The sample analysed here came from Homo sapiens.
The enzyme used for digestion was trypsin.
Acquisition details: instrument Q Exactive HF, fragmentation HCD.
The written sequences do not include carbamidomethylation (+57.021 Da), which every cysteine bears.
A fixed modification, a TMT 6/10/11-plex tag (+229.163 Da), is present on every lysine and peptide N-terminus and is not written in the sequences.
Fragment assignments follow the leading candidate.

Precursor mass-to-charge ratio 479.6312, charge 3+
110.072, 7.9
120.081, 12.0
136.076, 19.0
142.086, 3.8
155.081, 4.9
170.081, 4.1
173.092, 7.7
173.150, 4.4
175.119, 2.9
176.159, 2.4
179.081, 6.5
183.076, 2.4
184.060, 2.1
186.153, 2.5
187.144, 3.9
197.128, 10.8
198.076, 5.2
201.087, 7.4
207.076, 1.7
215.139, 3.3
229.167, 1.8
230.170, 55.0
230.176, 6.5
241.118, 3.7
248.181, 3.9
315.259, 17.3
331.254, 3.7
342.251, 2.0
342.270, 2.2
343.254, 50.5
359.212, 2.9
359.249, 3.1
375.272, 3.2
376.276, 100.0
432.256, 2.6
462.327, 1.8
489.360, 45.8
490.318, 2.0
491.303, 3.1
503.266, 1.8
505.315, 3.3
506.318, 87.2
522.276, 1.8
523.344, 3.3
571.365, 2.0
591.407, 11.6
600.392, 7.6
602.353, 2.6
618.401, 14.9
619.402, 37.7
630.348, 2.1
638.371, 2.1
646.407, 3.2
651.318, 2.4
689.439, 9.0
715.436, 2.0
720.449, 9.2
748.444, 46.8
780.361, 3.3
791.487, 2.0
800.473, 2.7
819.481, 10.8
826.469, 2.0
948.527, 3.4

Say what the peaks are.
376.276 -> y1+ | 489.360 -> y2+ | 618.401 -> y3+ | 689.439 -> y4+ | 343.254 -> b1+ | 506.318 -> b2+ | 619.402 -> b3+ | 748.444 -> b4+ | 819.481 -> b5+ | 948.527 -> b6+ | 359.249 -> y1-NH3+ | 600.392 -> y3-H2O+ | 800.473 -> y5-H2O+ | 315.259 -> a1+ | 591.407 -> a3+ | 720.449 -> a4+ | 791.487 -> a5+ | 173.092 -> int. EA-CO | 183.076 -> int. EA-H2O | 201.087 -> int. EA | 136.076 -> immonium Y | 230.170 -> tag ion

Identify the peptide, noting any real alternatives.
LYIEAEIK
Confidence: almost certain, 99%

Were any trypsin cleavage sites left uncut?
It has none.

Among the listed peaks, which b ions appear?
b1, b2, b3, b4, b5 and b6.